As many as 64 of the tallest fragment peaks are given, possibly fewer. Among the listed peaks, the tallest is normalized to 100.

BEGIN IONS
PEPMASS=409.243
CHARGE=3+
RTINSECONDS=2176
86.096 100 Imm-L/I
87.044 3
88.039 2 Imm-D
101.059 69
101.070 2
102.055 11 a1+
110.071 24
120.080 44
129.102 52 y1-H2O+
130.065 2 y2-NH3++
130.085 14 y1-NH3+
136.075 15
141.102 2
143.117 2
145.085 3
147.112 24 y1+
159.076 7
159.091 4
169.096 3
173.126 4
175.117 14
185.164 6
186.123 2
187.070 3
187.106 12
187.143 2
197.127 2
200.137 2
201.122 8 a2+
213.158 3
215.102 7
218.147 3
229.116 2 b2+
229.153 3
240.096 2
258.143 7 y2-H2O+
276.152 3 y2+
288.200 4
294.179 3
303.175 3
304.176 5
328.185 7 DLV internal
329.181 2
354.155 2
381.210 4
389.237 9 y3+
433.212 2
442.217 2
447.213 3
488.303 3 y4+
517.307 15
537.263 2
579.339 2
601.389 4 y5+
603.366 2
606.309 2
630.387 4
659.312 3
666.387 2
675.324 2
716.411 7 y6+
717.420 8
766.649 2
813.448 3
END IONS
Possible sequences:
  EVALPDLVLQ(deam)K	very likely
Molecular formula: C56H96N12O18 | Backbone bonds with an ion: 7 of 10

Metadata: The sample material stems from Homo sapiens. MS2 fragmentation method: HCD.